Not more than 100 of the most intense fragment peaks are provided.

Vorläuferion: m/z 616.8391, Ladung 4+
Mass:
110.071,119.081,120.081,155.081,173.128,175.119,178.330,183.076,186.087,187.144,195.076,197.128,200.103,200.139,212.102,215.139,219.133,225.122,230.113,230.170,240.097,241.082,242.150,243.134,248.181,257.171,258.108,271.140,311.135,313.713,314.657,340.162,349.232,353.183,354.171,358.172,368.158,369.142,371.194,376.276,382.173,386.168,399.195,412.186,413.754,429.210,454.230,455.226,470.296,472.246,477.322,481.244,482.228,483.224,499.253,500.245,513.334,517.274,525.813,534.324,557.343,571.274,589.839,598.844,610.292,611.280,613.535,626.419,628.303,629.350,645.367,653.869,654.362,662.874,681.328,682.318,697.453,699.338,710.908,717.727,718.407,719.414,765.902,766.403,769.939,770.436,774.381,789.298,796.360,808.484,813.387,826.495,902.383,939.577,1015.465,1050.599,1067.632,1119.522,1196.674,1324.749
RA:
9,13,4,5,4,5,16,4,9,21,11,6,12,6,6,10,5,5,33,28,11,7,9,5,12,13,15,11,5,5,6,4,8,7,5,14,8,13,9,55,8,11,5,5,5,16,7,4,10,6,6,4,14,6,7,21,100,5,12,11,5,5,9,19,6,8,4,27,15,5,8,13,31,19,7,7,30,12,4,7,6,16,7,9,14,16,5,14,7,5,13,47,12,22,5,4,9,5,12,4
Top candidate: TQQAAQANITLQEQIEAIHK(+229.16)
ID confidence: confident
Elemental formula: C103[13C]4H179N30[15N]O35; Calculated mass: 2463.3284 Da; Error: -0.5 ppm; Explained intensity: 76%; Backbone bonds with an ion: 18 of 19; Source protein: Splicing factor 3A subunit 1 (SF3A1, Q15459); Species: Homo sapiens; Stretches of unproven order: T1-Q2
Explained peaks: {"513.334": "y2", "376.276": "y1", "826.495": "y5", "230.113": "b2", "654.362": "y9-NH3²⁺", "697.453": "y4", "230.170": "tag ion", "626.419": "y3", "939.577": "y6", "187.144": "internal IT-CO", "500.245": "b5", "662.874": "y9²⁺", "598.844": "y8²⁺", "719.414": "y10²⁺", "770.436": "y11²⁺ isotope", "429.210": "b4", "258.108": "internal QE", "628.303": "b6", "769.939": "y11²⁺", "358.172": "b3", "813.387": "b8", "257.171": "y2²⁺", "653.869": "y9-H2O²⁺", "525.813": "y7-NH3²⁺", "1196.674": "y8", "699.338": "b7", "200.103": "internal QA", "386.168": "internal QEQ", "271.140": "internal QAA", "240.097": "internal QE-H2O", "534.324": "y7²⁺", "470.296": "y6²⁺", "215.139": "internal IT", "186.087": "internal AN", "110.071": "imm H", "242.150": "internal LQ", "1067.632": "y7", "589.839": "y8-H2O²⁺", "371.194": "internal LQE", "368.158": "internal QEQ-H2O", "349.232": "y4²⁺", "611.280": "b6-NH3", "353.183": "internal LQE-H2O", "796.360": "b8-NH3", "681.328": "b7-H2O", "682.318": "b7-NH3", "499.253": "internal LQEQ", "197.128": "internal IT-H2O", "212.102": "b2-H2O", "610.292": "b6-H2O", "483.224": "b5-NH3", "413.754": "y5²⁺", "412.186": "b4-NH3", "399.195": "internal QQAA", "225.122": "internal IE-H2O", "313.713": "y3²⁺", "808.484": "y5-H2O", "243.134": "internal IE", "710.908": "y10-NH3²⁺", "1324.749": "y9", "340.162": "b3-H2O"}

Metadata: This one is from Homo sapiens. Sample details: material: cultured cells. Enzymatic digestion was performed using trypsin. Instrument: Orbitrap Fusion Lumos; fragmentation: HCD.